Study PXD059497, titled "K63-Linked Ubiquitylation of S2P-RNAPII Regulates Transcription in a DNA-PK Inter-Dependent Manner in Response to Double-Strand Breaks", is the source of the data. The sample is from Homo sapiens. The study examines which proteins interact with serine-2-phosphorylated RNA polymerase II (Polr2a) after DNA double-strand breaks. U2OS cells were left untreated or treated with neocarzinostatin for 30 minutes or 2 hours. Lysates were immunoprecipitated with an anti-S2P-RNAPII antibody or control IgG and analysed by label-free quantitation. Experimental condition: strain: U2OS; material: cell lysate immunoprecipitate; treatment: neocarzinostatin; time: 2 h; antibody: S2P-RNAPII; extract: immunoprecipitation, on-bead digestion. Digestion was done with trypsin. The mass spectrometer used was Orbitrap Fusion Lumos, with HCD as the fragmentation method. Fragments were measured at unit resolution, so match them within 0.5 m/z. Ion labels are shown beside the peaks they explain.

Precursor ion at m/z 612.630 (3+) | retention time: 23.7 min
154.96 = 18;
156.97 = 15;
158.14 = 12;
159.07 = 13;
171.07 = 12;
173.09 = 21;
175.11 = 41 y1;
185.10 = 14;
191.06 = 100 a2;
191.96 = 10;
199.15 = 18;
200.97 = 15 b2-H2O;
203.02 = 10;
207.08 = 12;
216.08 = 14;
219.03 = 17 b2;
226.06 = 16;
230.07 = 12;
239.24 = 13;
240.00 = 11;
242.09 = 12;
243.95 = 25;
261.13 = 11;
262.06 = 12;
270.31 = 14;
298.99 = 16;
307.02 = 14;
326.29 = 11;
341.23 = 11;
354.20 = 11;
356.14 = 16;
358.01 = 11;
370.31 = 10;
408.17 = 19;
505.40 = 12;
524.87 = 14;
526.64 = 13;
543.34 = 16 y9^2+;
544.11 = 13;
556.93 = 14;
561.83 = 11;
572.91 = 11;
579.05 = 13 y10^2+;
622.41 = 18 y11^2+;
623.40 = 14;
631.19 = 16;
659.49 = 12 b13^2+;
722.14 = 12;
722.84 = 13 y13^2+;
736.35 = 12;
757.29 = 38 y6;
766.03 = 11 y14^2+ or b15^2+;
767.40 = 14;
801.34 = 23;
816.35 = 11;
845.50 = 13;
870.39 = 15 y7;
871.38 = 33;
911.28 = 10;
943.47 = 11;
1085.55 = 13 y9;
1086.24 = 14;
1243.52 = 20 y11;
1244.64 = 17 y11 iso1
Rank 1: SMSSSLSASQLHTVNMR
Estimated probability: 99%
Chemical formula: C73H126N24O27S2 | Calculated mass: 1834.8666 Da | Backbone bonds with an ion: 9 of 16 | Protein: Mediator of RNA polymerase II transcription subunit 24 (MED24, O75448) | Location: 878-894 | Taxon: Homo sapiens